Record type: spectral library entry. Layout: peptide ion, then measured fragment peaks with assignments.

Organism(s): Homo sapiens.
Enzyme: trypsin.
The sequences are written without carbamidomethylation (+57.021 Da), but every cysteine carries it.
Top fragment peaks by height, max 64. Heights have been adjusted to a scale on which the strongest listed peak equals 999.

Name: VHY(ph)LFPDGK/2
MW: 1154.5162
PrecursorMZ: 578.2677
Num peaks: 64
220.107 168
237.132 94 b2
251.101 145
279.096 294
354.208 123
382.092 145
398.202 163 y4-18
416.218 325 y4
416.228 173
416.248 134
416.891 46
417.212 296
452.166 89 a3
480.162 211 b3
480.177 93
493.178 45
494.178 79 int. HY(ph)L
505.231 241
520.223 153 y8-17^2+
522.172 81
522.274 119
528.082 73
528.724 161
528.735 328 y8^2+
528.781 218
529.233 343 y8^2+ iso1
529.553 128
538.284 104
560.757 78
563.286 285 y5
565.273 87
569.759 114 precursor-17^2+
593.244 289 b4
593.254 178
613.255 103
641.253 134
642.253 138
670.248 222
676.363 182 y6
676.379 120
677.244 42
677.414 57
705.242 145
705.249 104
712.318 97 a5
712.344 51
740.320 999 b5
749.352 116
826.337 206
839.427 60
853.320 284
853.329 71
866.505 100
901.376 75 y7-18
915.398 117
919.395 588 y7
919.416 153
919.426 149
952.101 48
952.399 101 b7
1010.374 72
1010.418 145
1010.484 99
1056.450 140 y8
Confidence: 0.99

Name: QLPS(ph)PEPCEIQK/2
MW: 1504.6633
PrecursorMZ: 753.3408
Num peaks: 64
197.122 42
228.890 41
240.134 37
242.147 38 b2
258.142 47 y2-17
259.152 24
388.692 30
463.154 45
491.154 143 int. PS(ph)PE
500.743 74 y8^2+
506.203 24 b4
518.135 41
520.250 35
531.220 29 int. CEIQ
538.220 43
583.219 37
583.777 174 y10-98^2+
584.281 269
584.292 40
585.302 55
619.754 41
624.263 28 y10-17^2+
632.741 46
632.768 999 y10^2+
633.282 36
635.321 50
656.220 52
677.327 45 y5
687.248 30
688.771 48
695.333 55
695.342 35
695.841 113
696.363 24
704.830 35
715.219 51
715.267 35 b6-17
744.317 31
744.332 124 precursor-18^2+
744.833 134 precursor-17^2+
744.845 42
745.324 42
745.861 30
755.317 49
774.385 334 y6
774.406 29
775.445 26
922.353 35
1000.478 34 y8
1000.487 26
1001.484 85
1002.468 35
1110.487 35
1118.431 48 b9
1166.547 34 y10-98
1166.648 35
1167.468 32 y9
1168.470 35 y9 iso1
1264.511 30
1264.530 34 y10
1265.515 53
1265.530 39 y10 iso1
1341.573 27 b11-18
1359.580 25 b11
Confidence: 0.99

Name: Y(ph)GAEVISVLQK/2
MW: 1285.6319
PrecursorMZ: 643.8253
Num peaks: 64
234.121 361
275.170 246 y2
301.059 288 b2
344.111 251
417.032 216
420.224 350
455.987 319
459.688 321
473.164 341
501.134 280
501.140 431 b4
501.167 236
511.158 319
521.250 257
521.257 288
521.264 339
525.949 242
532.668 246
535.710 410
538.151 295
538.701 280
540.692 328
552.160 246
556.163 282
562.174 216
564.159 356
564.670 253
565.164 632
574.356 790 y5
574.368 354
587.260 222
587.717 319
588.677 238
595.337 346
598.504 431
600.204 999 b5
617.755 315
617.767 389
618.210 770
621.237 319
621.784 264
624.189 244
634.813 383 precursor-18^2+
635.211 381
635.841 315
670.248 260
687.235 220
687.441 920 y6
687.450 270
703.295 288
777.294 247
786.512 907 y7
797.405 662
797.426 288
808.154 266
826.391 240
837.963 260
881.394 231 b8-18
915.553 576 y8
916.536 341
932.389 225
960.479 215
969.566 271 y9-17
1043.694 286
Confidence: 0.99

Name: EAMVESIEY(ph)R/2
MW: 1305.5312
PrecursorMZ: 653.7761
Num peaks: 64
314.113 41
314.120 60 b3-18
333.128 63
358.125 38
360.155 89
381.147 38
385.183 46
385.189 30
404.198 52
413.182 81 b4-18
414.176 61
418.152 95 y2
419.227 48
447.190 35 int. MVES
470.700 36
479.705 67 y7-17^2+
488.710 53
494.198 58
518.229 42
524.203 61
529.179 38 y3-18
541.264 35
543.234 37
547.191 203 y3
548.202 31
549.185 56
549.729 65
553.730 44 y8^2+
554.229 65
554.257 53
560.242 47 b5
611.252 39
611.355 30
620.288 38
624.791 57
658.823 66
660.272 132 y4
667.335 43
729.373 40
730.296 42
747.310 849 y5
748.325 27
748.376 43
750.357 41
798.305 44
836.366 33
858.320 30
858.341 272 y6-18
860.329 36
876.330 54
876.351 999 y6
876.397 33
877.377 27
878.389 42
878.412 42
975.422 401 y7
975.478 40
976.453 40
1088.433 41 y8-18
1106.461 180 y8
1106.632 29
1108.442 41
1114.410 47 b9-18
1179.516 38
Confidence: 0.99